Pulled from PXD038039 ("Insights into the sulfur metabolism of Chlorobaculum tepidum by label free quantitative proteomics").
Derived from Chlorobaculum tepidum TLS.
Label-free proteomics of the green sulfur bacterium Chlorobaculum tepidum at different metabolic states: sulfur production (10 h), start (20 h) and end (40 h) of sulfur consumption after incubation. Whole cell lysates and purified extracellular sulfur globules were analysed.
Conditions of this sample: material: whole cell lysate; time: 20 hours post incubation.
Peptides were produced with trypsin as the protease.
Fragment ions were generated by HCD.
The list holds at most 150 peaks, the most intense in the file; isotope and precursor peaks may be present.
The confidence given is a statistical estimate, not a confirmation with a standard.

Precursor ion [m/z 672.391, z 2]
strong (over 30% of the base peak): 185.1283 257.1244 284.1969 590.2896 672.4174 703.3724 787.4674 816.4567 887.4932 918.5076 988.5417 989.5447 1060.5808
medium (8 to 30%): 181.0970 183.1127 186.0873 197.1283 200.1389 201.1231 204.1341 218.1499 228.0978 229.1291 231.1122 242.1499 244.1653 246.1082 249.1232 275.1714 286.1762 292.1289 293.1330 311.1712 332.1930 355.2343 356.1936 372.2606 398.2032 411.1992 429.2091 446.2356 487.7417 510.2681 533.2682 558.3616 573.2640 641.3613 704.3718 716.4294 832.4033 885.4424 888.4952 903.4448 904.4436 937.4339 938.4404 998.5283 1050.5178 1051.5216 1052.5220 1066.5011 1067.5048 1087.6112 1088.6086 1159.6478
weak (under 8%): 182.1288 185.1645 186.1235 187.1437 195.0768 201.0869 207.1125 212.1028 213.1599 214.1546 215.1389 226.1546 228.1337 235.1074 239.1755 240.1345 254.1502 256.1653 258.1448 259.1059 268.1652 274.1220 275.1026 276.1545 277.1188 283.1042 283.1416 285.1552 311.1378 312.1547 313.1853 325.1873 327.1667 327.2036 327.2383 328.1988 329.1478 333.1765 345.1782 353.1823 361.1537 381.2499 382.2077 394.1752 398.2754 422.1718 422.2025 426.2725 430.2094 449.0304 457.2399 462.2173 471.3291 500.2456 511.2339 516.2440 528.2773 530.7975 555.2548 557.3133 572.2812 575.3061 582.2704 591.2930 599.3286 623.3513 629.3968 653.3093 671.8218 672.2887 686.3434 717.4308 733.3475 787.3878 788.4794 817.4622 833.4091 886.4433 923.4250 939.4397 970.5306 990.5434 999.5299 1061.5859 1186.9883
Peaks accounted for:
185.1283 → b2
1060.5808 → y11
918.5076 → y9
284.1969 → b3
787.4674 → y8
716.4294 → y7
244.1653 → y2
242.1499 → int(VAA)
372.2606 → y3
355.2343 → b4
1159.6478 → y12
228.0978 → int(SAS-H2O)
246.1082 → int(SAS)
558.3616 → y5
629.3968 → y6
258.1448 → int(ASV)
426.2725 → b5
398.2754 → a5
557.3133 → b6
226.1546 → y2-H2O
240.1345 → int(ASV-H2O)
717.4308 → y7 iso1
274.1220 → int(AAM)
327.2383 → a4
1061.5859 → y11 iso1
345.1782 → int(SASV)
471.3291 → y4
530.7975 → y11^2
361.1537 → int(AMAS)
Potential peptides:
* ALVAAMASASVKPK [0.99]
Modified residues: none; Theoretical neutral mass: 1342.7643 Da; Matched intensity: 22%; Bond coverage: 11 of 13; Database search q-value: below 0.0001; Organism: Chlorobaculum tepidum; Neutral mass: 1342.767 Da
Likely co-fragmented peptide: AGQVTALLGSNGAGK (2+, m/z 672.37): y2 204.1341, b3 257.1244, y3 275.1714, y4 332.1930, b4 356.1936, y5 446.2356, b5 457.2399, b6 528.2773, y6 533.2682, y7 590.2896, b7 641.3613, y8 703.3724, y9 816.4567, y10 887.4932, y11 988.5417, y12 1087.6112